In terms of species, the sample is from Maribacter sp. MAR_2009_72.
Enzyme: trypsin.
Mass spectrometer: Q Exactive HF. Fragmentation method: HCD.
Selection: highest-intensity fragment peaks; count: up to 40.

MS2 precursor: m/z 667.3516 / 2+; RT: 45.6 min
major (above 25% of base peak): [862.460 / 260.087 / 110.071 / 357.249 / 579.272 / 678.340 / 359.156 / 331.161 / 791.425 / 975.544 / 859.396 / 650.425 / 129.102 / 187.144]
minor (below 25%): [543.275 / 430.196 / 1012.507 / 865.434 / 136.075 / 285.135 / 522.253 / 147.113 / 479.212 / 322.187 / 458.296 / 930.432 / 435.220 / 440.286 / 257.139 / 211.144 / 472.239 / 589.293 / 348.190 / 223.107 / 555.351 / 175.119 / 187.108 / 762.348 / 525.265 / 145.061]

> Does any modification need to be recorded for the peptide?
None to report.

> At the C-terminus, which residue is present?
K, lysine.

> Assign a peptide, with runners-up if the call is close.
{"SGDVIALVGSSGSGK": "firm"}

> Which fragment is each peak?
862.46: y10+, 260.09: b3+, 579.27: y7+, 678.34: y8+, 359.16: b4+, 331.16: y4-NH3+, 791.43: y9+, 975.54: y11+, 129.10: y1-H2O+, 543.28: b6+, 522.25: y6+, 147.11: y1+, 435.22: y5+, 472.24: b5+, 348.19: y4+, 187.11: y2-NH3+, 525.27: b6-H2O+, 145.06: b2+